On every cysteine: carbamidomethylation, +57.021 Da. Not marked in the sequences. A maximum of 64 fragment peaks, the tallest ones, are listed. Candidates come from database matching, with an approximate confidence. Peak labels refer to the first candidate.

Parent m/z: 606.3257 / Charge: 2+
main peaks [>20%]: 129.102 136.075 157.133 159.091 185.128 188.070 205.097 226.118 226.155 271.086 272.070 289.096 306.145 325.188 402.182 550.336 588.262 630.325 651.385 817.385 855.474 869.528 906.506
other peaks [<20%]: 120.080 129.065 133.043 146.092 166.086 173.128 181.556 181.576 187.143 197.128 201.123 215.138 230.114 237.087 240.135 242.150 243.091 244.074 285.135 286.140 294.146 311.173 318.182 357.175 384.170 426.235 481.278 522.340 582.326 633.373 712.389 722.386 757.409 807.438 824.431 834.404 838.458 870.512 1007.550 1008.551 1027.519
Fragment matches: 205.097 y1 +W | 306.145 y2 +T | 630.325 y5 +PQV | 855.474 y7 +PK | 1027.519 y9 +GD | 185.128 b2 +AL | 242.150 b3 +G | 357.175 b4 +D | 582.326 b6 +PK | 807.438 b8 +PQ | 906.506 b9 +V | 1007.550 b10 +T | 157.133 a2 | 286.140 int LGD | 325.188 int PQV | 426.235 int PQVT | 550.336 int PKPQV | 651.385 int PKPQVT | 159.091 imm W | 1008.551 b10 isotope
Candidate: ALGDPKPQVTW, probability 99%
Modifications: none | Elemental formula: C56H86N14O16 | Precursor error: +1.8 ppm | Bonds covered: 7 of 10 | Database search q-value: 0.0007 | From protein: Basement membrane-specific heparan sulfate proteoglycan core protein (HSPG2, P98160)

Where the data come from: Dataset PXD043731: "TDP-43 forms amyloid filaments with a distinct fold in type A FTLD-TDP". The sample comes from Homo sapiens. Enzyme: chymotrypsin. Spectra were recorded on Orbitrap Eclipse using HCD fragmentation.